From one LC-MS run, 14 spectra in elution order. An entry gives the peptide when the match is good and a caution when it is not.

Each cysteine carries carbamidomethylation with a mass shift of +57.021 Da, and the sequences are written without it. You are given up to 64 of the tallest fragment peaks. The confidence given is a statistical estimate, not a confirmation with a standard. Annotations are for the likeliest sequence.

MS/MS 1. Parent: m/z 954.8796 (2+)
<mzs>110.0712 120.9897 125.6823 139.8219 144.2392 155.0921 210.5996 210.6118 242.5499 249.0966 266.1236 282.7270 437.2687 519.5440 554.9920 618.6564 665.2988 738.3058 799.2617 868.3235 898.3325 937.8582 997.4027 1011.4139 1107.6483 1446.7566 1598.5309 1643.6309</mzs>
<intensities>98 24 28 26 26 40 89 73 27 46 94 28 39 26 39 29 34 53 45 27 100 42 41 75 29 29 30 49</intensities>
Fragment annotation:
mz,ion
738.31,y6
898.33,y7
997.40,y8
1643.63,y13
266.12,b2
799.26,b6
1011.41,b8
249.10,b2-NH3
110.07,immonium H
Likeliest peptide: HQCEEDLVCSCTNEK - probable

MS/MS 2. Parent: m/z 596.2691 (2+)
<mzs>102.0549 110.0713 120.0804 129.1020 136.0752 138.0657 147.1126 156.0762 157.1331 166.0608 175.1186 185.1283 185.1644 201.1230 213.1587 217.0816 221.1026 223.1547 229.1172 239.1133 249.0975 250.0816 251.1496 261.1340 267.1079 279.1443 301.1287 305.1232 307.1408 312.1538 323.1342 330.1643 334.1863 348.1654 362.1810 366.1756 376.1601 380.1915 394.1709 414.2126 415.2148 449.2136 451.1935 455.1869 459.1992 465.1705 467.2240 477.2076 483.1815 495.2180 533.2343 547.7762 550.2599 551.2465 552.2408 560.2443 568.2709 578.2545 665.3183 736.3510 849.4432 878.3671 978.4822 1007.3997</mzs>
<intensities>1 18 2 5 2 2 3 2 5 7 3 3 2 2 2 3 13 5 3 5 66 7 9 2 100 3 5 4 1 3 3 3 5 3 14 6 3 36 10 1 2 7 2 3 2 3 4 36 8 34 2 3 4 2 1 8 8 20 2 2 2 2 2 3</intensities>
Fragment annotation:
mz,ion
175.12,y1
878.37,y7
1007.40,y8
185.13,b2
552.24,y9-NH3^2+
157.13,a2
102.05,immonium E
Likeliest peptide: ALEDAEECVR - uncertain

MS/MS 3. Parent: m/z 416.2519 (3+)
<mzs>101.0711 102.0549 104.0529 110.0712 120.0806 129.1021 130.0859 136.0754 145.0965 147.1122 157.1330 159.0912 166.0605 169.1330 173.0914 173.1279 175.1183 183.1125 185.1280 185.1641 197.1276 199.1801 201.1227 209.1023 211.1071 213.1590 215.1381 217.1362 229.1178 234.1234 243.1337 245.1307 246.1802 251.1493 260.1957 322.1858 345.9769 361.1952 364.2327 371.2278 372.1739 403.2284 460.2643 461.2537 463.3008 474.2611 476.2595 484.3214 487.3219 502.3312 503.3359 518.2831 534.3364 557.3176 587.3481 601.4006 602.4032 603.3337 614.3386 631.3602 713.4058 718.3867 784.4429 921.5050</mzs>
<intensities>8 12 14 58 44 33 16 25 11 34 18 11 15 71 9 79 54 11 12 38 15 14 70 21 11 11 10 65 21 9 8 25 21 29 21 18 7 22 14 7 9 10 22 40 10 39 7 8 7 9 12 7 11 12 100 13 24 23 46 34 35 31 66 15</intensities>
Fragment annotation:
mz,ion
175.12,y1
361.20,y2
460.26,y3
557.32,y4
614.34,y5
713.41,y6
784.44,y7
921.51,y8
461.25,y8^2+
213.16,b2
463.30,b4
534.34,b5
185.16,a2
322.19,int. IHA
364.23,int. IIH
110.07,immonium H
159.09,immonium W
Likeliest peptide: VIIHAVGPVWR - secure

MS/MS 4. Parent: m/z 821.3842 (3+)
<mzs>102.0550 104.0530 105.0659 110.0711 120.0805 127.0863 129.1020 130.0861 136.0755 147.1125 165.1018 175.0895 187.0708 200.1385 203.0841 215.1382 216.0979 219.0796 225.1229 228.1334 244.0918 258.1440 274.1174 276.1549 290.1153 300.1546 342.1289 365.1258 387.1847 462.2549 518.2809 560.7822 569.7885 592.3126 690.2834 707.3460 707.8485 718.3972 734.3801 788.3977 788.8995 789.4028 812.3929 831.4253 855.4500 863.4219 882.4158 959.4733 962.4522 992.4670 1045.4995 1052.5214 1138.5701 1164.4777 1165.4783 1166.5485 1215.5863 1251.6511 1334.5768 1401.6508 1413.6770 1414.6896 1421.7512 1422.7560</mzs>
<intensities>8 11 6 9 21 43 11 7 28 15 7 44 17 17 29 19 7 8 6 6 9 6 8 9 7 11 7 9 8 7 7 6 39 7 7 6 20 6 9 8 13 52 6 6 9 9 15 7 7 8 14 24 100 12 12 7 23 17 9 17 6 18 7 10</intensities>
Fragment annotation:
mz,ion
147.11,y1
276.15,y2
518.28,y4
718.40,y6
855.45,y7
1138.57,y10
569.79,y10^2+
1251.65,y11
1421.75,y13
203.08,b2
290.12,b3
129.10,y1-H2O
130.09,y1-NH3
258.14,y2-H2O
387.18,y3-H2O
560.78,y10-H2O^2+
831.43,y15-H2O^2+
175.09,a2
300.15,int. EGL
102.06,immonium E
104.05,immonium M
110.07,immonium H
136.08,immonium Y
1422.76,y13 iso1
Likeliest peptide: AMSSYNEEEGLIPADHTVLEEK - probable

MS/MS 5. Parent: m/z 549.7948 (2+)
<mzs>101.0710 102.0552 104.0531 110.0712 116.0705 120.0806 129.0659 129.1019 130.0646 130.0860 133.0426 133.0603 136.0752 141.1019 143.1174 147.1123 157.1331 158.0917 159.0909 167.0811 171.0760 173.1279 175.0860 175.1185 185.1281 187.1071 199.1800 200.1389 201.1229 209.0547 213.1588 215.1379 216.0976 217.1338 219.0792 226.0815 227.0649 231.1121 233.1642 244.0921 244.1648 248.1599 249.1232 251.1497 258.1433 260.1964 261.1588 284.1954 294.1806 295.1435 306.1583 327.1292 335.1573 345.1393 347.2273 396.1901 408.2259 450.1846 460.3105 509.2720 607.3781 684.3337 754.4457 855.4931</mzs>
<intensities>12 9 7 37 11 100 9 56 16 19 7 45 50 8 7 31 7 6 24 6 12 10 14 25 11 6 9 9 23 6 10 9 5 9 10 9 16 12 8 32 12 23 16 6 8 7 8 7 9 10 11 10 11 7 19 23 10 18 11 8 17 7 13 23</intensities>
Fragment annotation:
mz,ion
147.11,y1
248.16,y2
347.23,y3
460.31,y4
607.38,y5
754.45,y6
855.49,y7
244.09,b2
345.14,b3
129.10,y1-H2O
130.09,y1-NH3
226.08,b2-H2O
227.06,b2-NH3
327.13,b3-H2O
216.10,a2
396.19,int. TFF
408.23,int. FFL
509.27,int. TFFL
101.07,immonium Q
120.08,immonium F
Likeliest peptide: DQTFFLVTK - secure

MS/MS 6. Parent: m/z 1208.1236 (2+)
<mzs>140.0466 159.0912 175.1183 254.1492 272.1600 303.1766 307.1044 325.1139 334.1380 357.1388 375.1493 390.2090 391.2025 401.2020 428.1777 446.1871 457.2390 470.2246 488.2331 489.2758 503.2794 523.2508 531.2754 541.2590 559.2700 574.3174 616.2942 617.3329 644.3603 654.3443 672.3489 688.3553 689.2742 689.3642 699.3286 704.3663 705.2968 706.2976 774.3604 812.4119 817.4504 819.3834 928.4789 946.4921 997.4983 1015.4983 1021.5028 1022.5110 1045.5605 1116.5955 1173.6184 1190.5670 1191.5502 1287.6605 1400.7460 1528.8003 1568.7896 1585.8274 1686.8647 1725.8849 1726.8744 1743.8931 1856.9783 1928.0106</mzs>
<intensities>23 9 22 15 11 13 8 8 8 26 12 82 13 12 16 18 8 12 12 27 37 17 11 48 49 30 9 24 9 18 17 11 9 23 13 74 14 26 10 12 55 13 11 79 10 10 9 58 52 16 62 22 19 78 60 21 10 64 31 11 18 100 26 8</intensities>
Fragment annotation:
mz,ion
175.12,y1
303.18,y2
390.21,y3
489.28,y4
617.33,y5
704.37,y6
817.45,y7
946.49,y8
1045.56,y9
1116.60,y10
1173.62,y11
1287.66,y12
1400.75,y13
1528.80,y14
1585.83,y15
1686.86,y16
1743.89,y17
1856.98,y18
1928.01,y19
272.16,b3
401.20,b4
488.23,b5
559.27,b6
672.35,b7
1015.50,b11
928.48,y8-H2O
1568.79,y15-NH3
1725.88,y17-H2O
1726.87,y17-NH3
254.15,b3-H2O
470.22,b5-H2O
541.26,b6-H2O
654.34,b7-H2O
812.41,b9-H2O
997.50,b11-H2O
531.28,a6
644.36,a7
375.15,int. ASES
Likeliest peptide: IASESALGTGQLNGAVELSQVSQR - secure

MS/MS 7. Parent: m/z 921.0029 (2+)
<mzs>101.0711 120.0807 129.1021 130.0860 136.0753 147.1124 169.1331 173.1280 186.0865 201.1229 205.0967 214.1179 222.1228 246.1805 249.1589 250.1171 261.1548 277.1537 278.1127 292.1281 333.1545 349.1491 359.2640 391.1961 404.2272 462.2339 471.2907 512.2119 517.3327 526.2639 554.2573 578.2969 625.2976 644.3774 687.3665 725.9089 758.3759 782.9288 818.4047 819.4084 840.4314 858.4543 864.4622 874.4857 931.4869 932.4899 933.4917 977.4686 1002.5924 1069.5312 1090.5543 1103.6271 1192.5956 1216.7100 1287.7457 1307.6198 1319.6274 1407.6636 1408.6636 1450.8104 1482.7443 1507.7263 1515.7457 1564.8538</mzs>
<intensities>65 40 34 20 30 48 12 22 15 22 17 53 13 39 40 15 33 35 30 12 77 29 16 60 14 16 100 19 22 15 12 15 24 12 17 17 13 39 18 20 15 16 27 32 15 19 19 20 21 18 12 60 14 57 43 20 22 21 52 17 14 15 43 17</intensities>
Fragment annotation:
mz,ion
147.11,y1
246.18,y2
359.26,y3
517.33,y5
874.49,y8
1103.63,y10
1216.71,y11
1287.75,y12
644.38,y12^2+
1450.81,y13
725.91,y13^2+
1564.85,y14
782.93,y14^2+
864.46,y15^2+
277.15,b2
391.20,b3
554.26,b4
625.30,b5
1482.74,b13
129.10,y1-H2O
130.09,y1-NH3
249.16,a2
526.26,a4
349.15,int. NYA
462.23,int. NYAL
512.21,int. YNYA
136.08,immonium Y
Likeliest peptide: IYNYALTKDEISALVK - secure
Another precursor seems to contribute: FGQVTDCVLMTDPINK, 2+, precursor 919.44. Ions: b2 205.10, y2 261.15, b3 333.15, y4 471.29, y6 687.37, y7 818.40, y8 931.49

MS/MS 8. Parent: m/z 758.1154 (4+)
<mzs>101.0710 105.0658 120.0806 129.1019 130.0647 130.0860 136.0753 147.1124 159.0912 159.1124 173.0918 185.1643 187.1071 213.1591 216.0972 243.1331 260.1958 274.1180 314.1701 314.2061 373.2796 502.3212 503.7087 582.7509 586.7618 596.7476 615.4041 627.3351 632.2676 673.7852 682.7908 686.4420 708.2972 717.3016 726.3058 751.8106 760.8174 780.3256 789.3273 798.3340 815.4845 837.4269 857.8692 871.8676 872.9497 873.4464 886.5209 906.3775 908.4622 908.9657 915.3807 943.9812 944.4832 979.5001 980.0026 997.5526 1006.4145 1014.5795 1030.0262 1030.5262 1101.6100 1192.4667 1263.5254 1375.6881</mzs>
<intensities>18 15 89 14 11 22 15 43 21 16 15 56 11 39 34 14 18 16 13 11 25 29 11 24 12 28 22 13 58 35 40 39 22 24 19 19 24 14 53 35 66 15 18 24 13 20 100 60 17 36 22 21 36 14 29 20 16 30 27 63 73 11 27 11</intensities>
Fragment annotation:
mz,ion
147.11,y1
260.20,y2
373.28,y3
502.32,y4
615.40,y5
686.44,y6
815.48,y7
886.52,y8
1014.58,y9
1101.61,y10
1006.41,b10
503.71,b10^2+
596.75,b11^2+
1263.53,b12
632.27,b12^2+
682.79,b13^2+
726.31,b14^2+
798.33,b16^2+
871.87,b17^2+
915.38,b18^2+
129.10,y1-H2O
130.09,y1-NH3
997.55,y9-NH3
673.79,b13-H2O^2+
717.30,b14-H2O^2+
760.82,b15-H2O^2+
789.33,b16-H2O^2+
906.38,b18-H2O^2+
159.11,int. SV-CO
173.09,int. AT
187.11,int. SV
216.10,int. SQ
243.13,int. LE
314.17,int. EAL
101.07,immonium Q
120.08,immonium F
159.09,immonium W
Likeliest peptide: AAIHGHDGSCWATSSGFSVSQAEALELIK - secure

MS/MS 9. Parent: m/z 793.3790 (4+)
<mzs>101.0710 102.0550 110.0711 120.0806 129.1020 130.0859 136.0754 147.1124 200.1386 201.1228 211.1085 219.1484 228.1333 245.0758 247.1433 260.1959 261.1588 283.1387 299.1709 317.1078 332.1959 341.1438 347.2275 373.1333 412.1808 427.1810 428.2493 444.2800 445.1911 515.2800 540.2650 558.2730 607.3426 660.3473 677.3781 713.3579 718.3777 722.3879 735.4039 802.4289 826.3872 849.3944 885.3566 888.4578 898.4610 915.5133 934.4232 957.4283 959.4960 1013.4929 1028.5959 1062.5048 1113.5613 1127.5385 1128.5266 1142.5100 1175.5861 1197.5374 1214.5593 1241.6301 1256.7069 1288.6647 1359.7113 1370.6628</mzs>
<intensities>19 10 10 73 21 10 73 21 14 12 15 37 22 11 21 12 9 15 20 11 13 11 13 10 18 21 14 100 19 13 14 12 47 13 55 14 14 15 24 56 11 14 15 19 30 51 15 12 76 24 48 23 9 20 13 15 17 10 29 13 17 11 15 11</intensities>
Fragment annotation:
mz,ion
147.11,y1
260.20,y2
347.23,y3
444.28,y4
607.34,y5
735.40,y6
898.46,y7
1013.49,y8
1127.54,y9
1214.56,y10
247.14,b2
660.35,b5
888.46,b7
959.50,b8
1113.56,b10
1241.63,b11
1370.66,b12
129.10,y1-H2O
130.09,y1-NH3
718.38,y6-NH3
1197.54,y10-NH3
219.15,a2
201.12,int. LS
245.08,int. ED
283.14,int. PGQ
317.11,int. SND
341.14,int. DAPG
373.13,int. GAED
412.18,int. PGQE
445.19,int. EDLS
101.07,immonium Q
102.06,immonium E
110.07,immonium H
120.08,immonium F
136.08,immonium Y
Likeliest peptide: FVIYHIDAPGQETGAEDLSNDYQYPSLK - secure

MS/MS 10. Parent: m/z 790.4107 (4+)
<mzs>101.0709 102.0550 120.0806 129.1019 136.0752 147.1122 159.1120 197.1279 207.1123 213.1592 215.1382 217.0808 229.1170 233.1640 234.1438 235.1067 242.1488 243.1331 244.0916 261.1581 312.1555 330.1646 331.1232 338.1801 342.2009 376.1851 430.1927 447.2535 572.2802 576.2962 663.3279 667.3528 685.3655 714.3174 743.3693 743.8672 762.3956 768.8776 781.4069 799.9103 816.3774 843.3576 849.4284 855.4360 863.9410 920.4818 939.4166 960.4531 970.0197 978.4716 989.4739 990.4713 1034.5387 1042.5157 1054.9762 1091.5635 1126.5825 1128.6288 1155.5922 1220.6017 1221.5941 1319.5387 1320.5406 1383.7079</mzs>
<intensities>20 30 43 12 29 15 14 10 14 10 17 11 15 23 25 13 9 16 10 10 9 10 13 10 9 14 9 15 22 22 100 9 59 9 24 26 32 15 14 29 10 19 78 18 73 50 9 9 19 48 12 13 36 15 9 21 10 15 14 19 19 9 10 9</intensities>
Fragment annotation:
mz,ion
147.11,y1
234.14,y2
447.25,y4
576.30,y5
663.33,y6
762.40,y7
849.43,y8
978.47,y9
1091.56,y10
1220.60,y11
235.11,b2
572.28,b5
685.37,b6
1126.58,b10
743.37,b13^2+
799.91,b14^2+
863.94,b15^2+
920.48,b16^2+
970.02,b17^2+
1034.54,b18^2+
1155.59,b20^2+
129.10,y1-H2O
960.45,y9-H2O
667.35,b6-H2O
207.11,a2
213.16,int. LV
215.14,int. EL-CO
217.08,int. ES
229.12,int. VE
233.16,int. FL-CO
242.15,int. LQ
243.13,int. EL
244.09,int. EN
261.16,int. FL
312.16,int. LES-H2O
330.16,int. LES
331.12,int. SEN
338.18,int. ISH
342.20,int. LVE
376.19,int. DFL
430.19,int. VSEN
101.07,immonium Q
102.06,immonium E
120.08,immonium F
136.08,immonium Y
743.87,b13^2+ iso1
Likeliest peptide: AYISHIPTKDPDFLQLVELESVSENVSK - secure

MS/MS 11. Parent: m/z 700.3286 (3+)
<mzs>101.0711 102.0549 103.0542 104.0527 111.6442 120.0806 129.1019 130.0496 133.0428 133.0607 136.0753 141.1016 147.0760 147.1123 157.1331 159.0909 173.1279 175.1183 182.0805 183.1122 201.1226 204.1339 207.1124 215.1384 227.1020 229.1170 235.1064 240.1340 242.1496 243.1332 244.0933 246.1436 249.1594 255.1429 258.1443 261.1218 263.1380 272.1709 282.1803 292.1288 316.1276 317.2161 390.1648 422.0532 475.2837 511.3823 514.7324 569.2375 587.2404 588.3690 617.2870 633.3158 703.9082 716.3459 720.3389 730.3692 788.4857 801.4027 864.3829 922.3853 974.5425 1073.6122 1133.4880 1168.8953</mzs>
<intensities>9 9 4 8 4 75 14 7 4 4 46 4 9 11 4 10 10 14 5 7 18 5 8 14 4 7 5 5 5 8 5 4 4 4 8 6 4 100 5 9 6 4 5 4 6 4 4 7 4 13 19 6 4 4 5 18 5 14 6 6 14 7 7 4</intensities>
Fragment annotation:
mz,ion
175.12,y1
272.17,y2
617.29,y5
730.37,y6
801.40,y7
292.13,b2
720.34,b5
922.39,b7
255.14,y2-NH3
1133.49,b10-H2O
101.07,a1
207.11,int. SF-CO
215.14,int. IT
235.11,int. SF
316.13,int. WE
102.05,immonium E
120.08,immonium F
136.08,immonium Y
159.09,immonium W
Likeliest peptide: QYIWESDAASFAITEDPR - probable

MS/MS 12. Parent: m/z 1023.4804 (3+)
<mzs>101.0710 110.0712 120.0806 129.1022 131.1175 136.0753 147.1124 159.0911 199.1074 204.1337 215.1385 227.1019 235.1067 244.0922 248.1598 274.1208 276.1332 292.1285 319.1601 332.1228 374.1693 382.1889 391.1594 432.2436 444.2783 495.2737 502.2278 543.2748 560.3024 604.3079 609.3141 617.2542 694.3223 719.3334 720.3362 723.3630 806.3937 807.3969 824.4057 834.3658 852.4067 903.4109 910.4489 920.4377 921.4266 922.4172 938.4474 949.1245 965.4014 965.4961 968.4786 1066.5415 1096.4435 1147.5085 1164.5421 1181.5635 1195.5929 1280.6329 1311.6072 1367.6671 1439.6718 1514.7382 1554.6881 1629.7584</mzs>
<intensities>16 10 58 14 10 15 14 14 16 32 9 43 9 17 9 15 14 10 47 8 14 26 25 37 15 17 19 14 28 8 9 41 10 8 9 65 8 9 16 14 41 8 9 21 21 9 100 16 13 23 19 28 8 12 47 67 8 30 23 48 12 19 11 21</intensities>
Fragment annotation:
mz,ion
147.11,y1
204.13,y2
319.16,y3
432.24,y4
560.30,y5
852.41,y7
965.50,y8
1066.54,y9
1181.56,y10
1280.63,y11
1367.67,y12
1514.74,y13
1629.76,y14
382.19,b3
495.27,b4
609.31,b5
723.36,b6
824.41,b7
938.45,b8
1164.54,b10
1311.61,b11
1439.67,b12
720.34,b12^2+
1554.69,b13
129.10,y1-H2O
543.27,y5-NH3
806.39,b7-H2O
920.44,b8-H2O
921.43,b8-NH3
1147.51,b10-NH3
910.45,a8
199.11,int. PE-CO
215.14,int. TL
227.10,int. PE
235.11,int. FS
244.09,int. QD
276.13,int. FQ
292.13,int. YQ
374.17,int. PEF
391.16,int. FQD
502.23,int. PEFQ
617.25,int. PEFQD
101.07,immonium Q
110.07,immonium H
120.08,immonium F
136.08,immonium Y
Likeliest peptide: MLHINNTNPEFQDFSVDTLEYQIDGK - secure

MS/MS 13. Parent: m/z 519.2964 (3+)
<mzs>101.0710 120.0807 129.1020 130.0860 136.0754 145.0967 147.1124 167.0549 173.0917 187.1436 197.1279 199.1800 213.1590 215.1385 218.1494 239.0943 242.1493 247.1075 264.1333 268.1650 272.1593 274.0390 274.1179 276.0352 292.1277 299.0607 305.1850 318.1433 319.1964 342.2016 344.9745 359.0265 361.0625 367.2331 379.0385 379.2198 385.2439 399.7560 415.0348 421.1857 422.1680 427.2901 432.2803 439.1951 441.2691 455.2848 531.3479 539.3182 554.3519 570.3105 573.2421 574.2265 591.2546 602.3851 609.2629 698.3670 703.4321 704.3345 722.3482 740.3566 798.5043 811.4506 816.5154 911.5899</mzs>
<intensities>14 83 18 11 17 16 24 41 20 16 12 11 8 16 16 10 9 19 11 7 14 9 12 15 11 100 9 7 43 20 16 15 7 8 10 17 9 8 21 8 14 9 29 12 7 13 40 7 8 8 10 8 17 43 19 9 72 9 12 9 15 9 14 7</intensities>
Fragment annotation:
mz,ion
147.11,y1
218.15,y2
319.20,y3
432.28,y4
531.35,y5
602.39,y6
703.43,y7
816.52,y8
292.13,b2
439.20,b3
740.36,b6
129.10,y1-H2O
130.09,y1-NH3
798.50,y8-H2O
399.76,y8-H2O^2+
911.59,y9-H2O
274.12,b2-H2O
421.19,b3-H2O
422.17,b3-NH3
609.26,b5-H2O
722.35,b6-H2O
101.07,a1
264.13,a2
145.10,int. TA-CO
173.09,int. TA
187.14,int. TL-CO
197.13,int. TL-H2O
213.16,int. VL
215.14,int. TL
272.16,int. TAV
385.24,int. LTAV
120.08,immonium F
136.08,immonium Y
Likeliest peptide: QYFSTLLTAVLTAK - secure

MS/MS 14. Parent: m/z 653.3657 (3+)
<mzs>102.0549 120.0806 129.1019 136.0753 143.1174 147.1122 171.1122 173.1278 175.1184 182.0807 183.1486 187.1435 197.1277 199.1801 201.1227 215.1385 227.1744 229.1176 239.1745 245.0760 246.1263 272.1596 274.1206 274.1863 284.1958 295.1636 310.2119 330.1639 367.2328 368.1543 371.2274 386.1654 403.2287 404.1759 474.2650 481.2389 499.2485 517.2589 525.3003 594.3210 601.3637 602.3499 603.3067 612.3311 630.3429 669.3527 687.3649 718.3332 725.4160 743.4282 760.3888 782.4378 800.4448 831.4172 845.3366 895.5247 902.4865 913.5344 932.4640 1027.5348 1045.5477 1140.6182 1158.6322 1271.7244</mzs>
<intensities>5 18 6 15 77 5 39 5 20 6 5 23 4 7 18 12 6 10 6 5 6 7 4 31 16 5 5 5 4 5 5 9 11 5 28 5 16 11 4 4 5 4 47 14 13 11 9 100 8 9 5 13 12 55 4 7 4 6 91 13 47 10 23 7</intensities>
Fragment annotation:
mz,ion
175.12,y1
274.19,y2
403.23,y3
474.27,y4
603.31,y5
718.33,y6
831.42,y7
932.46,y8
1045.55,y9
1158.63,y10
1271.72,y11
171.11,b2
284.20,b3
371.23,b4
687.36,b8
800.44,b9
913.53,b10
1027.53,y9-H2O
1140.62,y10-H2O
669.35,b8-H2O
782.44,b9-H2O
895.52,b10-H2O
143.12,a2
173.13,int. LS-CO
187.14,int. LT-CO
197.13,int. LT-H2O
199.18,int. IL-CO
201.12,int. LS
215.14,int. LT
227.17,int. IL
229.12,int. LD
245.08,int. DE
272.16,int. SAL
330.16,int. TLD
102.05,immonium E
Likeliest peptide: GILSGTSALLLTLDEAEVR - secure

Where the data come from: The sample was taken from Actinia fragacea. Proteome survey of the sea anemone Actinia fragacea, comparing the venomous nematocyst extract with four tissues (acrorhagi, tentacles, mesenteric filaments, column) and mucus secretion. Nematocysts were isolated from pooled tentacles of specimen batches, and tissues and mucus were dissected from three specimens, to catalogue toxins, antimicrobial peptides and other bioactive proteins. Sample details: material: nematocysts; extract: SDT buffer protein extract, trypsin digest. Digestion of the proteins employed trypsin. Instrument | Q Exactive HF.